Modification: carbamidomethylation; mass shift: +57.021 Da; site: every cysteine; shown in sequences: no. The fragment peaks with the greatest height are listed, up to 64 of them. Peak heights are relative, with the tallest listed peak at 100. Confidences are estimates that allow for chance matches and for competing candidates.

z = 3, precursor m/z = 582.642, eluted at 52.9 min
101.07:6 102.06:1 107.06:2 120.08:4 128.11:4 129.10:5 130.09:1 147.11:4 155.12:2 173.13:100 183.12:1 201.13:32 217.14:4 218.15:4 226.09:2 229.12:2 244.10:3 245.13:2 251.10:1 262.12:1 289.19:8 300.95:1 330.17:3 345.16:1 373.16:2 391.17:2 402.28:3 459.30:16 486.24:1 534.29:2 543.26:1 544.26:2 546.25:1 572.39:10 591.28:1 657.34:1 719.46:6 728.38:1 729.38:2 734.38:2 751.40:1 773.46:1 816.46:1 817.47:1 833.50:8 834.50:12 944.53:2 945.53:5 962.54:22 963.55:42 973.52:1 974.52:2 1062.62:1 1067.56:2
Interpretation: PFYGITPHVSTLEER (low, 45%) or FANPNLTEEDVINAAK (very low, 25%)
Measured neutral mass: 1744.904 Da
Peak annotations, assuming the first:
imm E: 102.06
imm F: 120.08
a2: 217.14
b2: 245.13
y9^2: 534.29
y6: 734.38
y13^2: 751.40
y9: 1067.56

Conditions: Recorded for this sample: material: bacterial cells; medium: meat simulation medium; time: exponential growth phase. The digesting enzyme was trypsin. Fragmentation: HCD; instrument: Q Exactive HF-X.